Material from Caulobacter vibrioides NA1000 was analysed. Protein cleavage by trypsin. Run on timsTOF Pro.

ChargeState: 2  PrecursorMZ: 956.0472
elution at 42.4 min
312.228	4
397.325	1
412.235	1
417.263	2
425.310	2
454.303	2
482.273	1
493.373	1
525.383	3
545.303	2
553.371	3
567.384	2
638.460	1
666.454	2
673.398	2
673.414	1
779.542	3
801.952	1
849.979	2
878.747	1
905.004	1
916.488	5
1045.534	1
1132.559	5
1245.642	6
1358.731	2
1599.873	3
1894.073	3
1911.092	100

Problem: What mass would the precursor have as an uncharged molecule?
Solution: 1910.080 Da, found by subtracting 1.00728 from the m/z and multiplying the difference by 2.

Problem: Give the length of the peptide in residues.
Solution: Residues: 18.

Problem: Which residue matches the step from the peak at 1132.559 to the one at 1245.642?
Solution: The residue mass of leucine or isoleucine (L/I) is 113.084, which matches the gap of 113.083.

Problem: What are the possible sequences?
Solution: LVVLQLLSEGADKEAVAR (secure)

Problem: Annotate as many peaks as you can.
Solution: 312.228 -> b3 | 425.310 -> b4 | 454.303 -> int. VLQL | 545.303 -> y5 | 553.371 -> b5 | 638.460 -> a6 | 666.454 -> b6 | 673.398 -> y6 | 779.542 -> b7 | 849.979 -> y16++ | 916.488 -> y9 | 1045.534 -> y10 | 1132.559 -> y11 | 1245.642 -> y12 | 1358.731 -> y13 | 1599.873 -> y15 | 1911.092 -> p

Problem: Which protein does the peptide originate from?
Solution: FrnE protein (CCNA_01919, A0A0H3C932), residues 154 to 171.

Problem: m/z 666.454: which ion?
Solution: The identity of the m/z 666.454 peak is b6: the first 6 residues (LVVLQL), charge 1+.

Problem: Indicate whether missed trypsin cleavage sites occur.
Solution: 1, C-terminal to K13.